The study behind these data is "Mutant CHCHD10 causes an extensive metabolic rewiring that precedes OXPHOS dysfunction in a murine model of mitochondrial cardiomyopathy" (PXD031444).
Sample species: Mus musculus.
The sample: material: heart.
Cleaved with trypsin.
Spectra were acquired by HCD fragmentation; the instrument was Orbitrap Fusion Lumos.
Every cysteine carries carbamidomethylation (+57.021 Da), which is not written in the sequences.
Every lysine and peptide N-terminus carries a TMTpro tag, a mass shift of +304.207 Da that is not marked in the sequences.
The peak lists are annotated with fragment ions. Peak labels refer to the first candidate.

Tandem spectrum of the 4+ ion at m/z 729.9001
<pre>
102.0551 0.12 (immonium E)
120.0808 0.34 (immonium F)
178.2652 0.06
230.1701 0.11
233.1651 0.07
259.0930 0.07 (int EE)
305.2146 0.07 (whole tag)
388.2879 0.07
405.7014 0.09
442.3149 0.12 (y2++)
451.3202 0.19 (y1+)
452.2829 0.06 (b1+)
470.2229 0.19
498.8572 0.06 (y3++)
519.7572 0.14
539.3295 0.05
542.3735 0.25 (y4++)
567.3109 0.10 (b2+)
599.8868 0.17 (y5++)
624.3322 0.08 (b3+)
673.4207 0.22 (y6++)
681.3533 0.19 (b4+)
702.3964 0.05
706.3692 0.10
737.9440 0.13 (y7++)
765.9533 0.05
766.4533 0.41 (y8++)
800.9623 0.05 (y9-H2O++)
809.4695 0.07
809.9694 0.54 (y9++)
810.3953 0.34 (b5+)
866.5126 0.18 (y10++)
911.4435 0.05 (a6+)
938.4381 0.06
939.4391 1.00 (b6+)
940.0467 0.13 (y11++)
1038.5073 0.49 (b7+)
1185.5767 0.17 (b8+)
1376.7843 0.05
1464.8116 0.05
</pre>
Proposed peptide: FDGGEEVFLSGEFN[Deamidated]SLKK
Match probability: 99%
Modified residues: deamidation on N14
Calculated mass: 2915.5738 Da
Precursor error: -0.9 ppm
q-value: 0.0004
Residues the ladder does not order: none